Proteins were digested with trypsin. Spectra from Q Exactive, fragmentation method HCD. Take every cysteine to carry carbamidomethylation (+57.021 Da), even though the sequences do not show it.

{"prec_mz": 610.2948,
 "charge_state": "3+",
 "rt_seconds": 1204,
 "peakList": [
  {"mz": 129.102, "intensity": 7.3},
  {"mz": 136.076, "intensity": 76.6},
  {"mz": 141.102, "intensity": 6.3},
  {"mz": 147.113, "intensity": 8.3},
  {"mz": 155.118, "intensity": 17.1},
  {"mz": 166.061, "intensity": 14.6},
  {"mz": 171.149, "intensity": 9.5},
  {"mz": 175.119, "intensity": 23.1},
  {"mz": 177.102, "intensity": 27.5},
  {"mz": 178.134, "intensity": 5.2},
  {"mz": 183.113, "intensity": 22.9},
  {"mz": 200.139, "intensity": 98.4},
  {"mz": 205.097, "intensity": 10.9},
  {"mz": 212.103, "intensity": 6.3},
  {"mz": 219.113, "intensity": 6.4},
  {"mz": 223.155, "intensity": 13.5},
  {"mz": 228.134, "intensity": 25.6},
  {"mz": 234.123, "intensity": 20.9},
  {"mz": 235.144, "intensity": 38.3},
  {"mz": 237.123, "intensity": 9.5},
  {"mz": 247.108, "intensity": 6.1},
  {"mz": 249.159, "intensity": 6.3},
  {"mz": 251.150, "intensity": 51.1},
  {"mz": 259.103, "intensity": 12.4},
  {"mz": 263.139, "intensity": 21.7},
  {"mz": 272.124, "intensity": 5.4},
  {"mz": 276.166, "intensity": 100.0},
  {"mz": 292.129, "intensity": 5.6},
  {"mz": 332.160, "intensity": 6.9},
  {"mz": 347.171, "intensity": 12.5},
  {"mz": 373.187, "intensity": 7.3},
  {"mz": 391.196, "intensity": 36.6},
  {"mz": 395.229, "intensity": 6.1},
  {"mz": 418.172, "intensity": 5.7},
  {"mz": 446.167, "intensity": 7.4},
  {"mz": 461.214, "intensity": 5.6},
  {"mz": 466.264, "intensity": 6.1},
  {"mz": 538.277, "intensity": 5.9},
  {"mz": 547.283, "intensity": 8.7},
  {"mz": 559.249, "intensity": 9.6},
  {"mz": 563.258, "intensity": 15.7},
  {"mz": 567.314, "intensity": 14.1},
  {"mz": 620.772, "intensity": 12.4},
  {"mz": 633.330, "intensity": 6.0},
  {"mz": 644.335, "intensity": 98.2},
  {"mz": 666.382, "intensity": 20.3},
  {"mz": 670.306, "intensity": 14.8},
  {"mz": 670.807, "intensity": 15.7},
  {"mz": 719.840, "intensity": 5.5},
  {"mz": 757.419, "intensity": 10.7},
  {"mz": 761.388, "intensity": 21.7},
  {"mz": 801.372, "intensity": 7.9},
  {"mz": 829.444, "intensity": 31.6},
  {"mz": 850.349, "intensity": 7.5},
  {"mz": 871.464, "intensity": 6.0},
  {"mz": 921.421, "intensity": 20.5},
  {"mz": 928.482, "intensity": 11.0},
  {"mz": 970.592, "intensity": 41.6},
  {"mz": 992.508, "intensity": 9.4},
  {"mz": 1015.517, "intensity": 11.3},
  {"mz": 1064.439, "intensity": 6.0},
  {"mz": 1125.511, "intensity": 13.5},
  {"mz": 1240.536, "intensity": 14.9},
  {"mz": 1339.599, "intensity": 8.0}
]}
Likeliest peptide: NLYVVDGFCGANKDTR
ID confidence: 99%
Competing matches: none close
Modified residues: only the fixed ones
Elemental formula: C78H121N23O26S
Monoisotopic mass: 1827.8574 Da
Matched intensity: 53%
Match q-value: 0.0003
Order taken from the database: N1-L2, C9-G10, N12-K13
Annotation: 276.166 = y2, 200.139 = a2, 136.076 = imm(Y), 235.144 = internal YV-CO, 391.196 = b3, 177.102 = internal GF-CO, 228.134 = b2, 175.119 = y1, 263.139 = internal YV, 761.388 = b7, 921.421 = y8, 563.258 = y10²⁺, 670.807 = y12²⁺+i, 1240.536 = y11, 670.306 = y12²⁺, 1125.511 = b10, 620.772 = y11²⁺, 205.097 = internal GF, 1339.599 = y12, 801.372 = y14²⁺, 373.187 = b3-H2O, 633.330 = y5, 461.214 = y8²⁺, 719.840 = b13²⁺, 272.124 = internal VDG